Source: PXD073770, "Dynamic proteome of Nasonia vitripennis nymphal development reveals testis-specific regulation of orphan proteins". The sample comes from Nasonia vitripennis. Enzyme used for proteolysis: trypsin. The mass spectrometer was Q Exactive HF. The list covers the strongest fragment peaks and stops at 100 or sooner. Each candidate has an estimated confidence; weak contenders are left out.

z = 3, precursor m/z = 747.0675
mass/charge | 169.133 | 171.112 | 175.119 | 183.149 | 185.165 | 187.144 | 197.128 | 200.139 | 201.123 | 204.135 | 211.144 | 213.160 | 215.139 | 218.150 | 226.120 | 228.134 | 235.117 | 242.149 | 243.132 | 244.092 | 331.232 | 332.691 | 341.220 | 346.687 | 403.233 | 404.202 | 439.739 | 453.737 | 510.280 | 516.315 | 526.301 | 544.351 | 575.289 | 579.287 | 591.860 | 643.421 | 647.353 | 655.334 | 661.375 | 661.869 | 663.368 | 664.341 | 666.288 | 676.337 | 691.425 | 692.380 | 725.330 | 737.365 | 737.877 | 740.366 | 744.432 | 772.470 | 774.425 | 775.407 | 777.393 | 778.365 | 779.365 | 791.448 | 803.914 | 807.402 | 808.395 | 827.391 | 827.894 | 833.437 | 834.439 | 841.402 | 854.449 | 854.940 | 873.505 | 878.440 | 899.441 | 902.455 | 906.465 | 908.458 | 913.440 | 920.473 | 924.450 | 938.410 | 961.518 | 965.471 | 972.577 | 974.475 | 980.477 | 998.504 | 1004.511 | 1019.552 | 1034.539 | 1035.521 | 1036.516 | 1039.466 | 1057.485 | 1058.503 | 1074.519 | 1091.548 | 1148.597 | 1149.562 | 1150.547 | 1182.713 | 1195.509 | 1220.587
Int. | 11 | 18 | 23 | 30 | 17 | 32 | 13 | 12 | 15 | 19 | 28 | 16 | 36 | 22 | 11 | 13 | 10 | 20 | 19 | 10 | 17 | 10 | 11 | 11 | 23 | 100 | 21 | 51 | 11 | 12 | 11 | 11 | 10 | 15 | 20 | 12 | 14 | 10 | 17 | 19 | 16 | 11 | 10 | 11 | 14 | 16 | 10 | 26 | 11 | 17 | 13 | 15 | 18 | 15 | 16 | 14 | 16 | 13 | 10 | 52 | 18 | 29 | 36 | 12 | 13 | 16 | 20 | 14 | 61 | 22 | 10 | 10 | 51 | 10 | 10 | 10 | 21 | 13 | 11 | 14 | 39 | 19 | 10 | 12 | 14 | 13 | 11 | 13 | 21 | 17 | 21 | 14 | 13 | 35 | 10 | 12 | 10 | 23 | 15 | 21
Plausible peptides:
1. VAAVNAEGESEPLVTEQAIIAK (prob. 99%)
Precursor error: +2.8 ppm | Matched intensity: 19% | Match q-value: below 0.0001
Labelled peaks:
ion	m/z
y2	218.150
y3	331.232
y6	643.421
y7	772.470
y8	873.505
y9	972.577
y11	1182.713
y11(2+)	591.860
b2	171.112
b3	242.149
b4	341.220
b6	526.301
b7	655.334
b9	841.402
b11	1057.485
y2-18	200.139
y2-17	201.123
b11-18	1039.466